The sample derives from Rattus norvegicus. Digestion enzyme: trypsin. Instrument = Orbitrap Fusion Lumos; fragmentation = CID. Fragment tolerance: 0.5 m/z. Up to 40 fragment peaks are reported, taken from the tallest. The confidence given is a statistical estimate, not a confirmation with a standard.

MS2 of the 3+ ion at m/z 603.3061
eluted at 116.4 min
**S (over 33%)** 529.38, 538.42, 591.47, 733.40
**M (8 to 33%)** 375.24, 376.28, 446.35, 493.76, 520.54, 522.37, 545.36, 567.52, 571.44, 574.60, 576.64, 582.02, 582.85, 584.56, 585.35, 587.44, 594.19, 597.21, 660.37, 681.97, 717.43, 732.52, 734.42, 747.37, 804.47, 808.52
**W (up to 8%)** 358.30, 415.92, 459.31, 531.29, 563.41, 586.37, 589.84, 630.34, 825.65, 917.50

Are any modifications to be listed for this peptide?
Yes, as follows: a TMT 6/10/11-plex tag on the N-terminus and carbamidomethylation on C1.

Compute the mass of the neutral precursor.
A neutral mass of 1806.896 Da follows from (m/z − 1.00728) × 3.

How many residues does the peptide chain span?
Residue count: 15.

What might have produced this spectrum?
* [TMT6plex]-C[Carbamidomethyl]LTEPSSGSDVASIR	99%

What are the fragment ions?
358.30 y3-NH3+, 375.24 y3+, 446.35 y4+ or y9++, 459.31 b6++, 493.76 b7-H2O++, 522.37 b8-H2O++, 529.38 y11-H2O++, 531.29 b8++, 538.42 y11++, 545.36 y5+, 660.37 y6+, 681.97 b11++, 717.43 b12++, 733.40 b4+, 734.42 b4+ M+1, 747.37 y7+, 804.47 y8+, 808.52 b14-H2O++, 917.50 b6+

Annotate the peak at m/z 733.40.
m/z 733.40, ion b4+, the first 4 residues (CLTE), charge 1+.

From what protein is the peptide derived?
Very long-chain specific acyl-CoA dehydrogenase, mitochondrial (Acadvl, P45953), residues 215 to 229.